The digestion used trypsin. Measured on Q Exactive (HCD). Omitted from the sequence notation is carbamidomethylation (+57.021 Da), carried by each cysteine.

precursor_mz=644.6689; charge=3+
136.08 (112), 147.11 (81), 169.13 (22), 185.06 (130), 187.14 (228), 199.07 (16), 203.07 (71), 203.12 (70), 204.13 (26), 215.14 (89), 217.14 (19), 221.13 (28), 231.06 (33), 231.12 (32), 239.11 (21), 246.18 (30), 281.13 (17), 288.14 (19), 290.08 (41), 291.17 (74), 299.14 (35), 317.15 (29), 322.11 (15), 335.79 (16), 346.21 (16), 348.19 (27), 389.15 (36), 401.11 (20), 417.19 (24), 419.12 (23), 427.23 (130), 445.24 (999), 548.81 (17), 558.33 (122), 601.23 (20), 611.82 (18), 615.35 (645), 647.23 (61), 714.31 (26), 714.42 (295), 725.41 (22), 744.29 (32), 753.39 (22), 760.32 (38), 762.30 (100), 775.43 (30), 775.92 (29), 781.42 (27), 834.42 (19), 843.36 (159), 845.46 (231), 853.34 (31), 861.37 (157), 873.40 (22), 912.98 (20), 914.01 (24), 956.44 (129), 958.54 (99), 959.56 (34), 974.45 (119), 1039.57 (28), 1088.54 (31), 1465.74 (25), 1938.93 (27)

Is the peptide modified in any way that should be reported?
Modifications to report: none.

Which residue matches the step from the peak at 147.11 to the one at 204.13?
Measured gap 57.02 versus residue mass 57.02: a match to glycine (G).

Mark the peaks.
147.11 = y1 +K; 204.13 = y2 +G; 291.17 = y3 +S; 348.19 = y4 +G; 445.24 = y5 +P; 558.33 = y6 +L; 615.35 = y7 +G; 714.42 = y8 +V; 845.46 = y9 +M; 958.54 = y10 +L; 215.14 = b2 +TI; 762.30 = b6; 861.37 = b7 +V; 974.45 = b8 +I; 427.23 = y5-H2O; 744.29 = b6-H2O; 843.36 = b7-H2O; 956.44 = b8-H2O; 187.14 = a2; 203.12 = int(MV-CO); 231.12 = int(MV); 288.14 = int(MVG); 290.08 = int(EC); 299.14 = int(PGSG); 389.15 = int(CEV)

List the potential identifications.
TIEECEVILMVGLPGSGK
Certainty: confident, 99%

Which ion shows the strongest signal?
The ion y5 accounts for m/z 445.24: the last 5 residues (PGSGK), charge 1+.

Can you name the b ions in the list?
b2, b6, b7 and b8.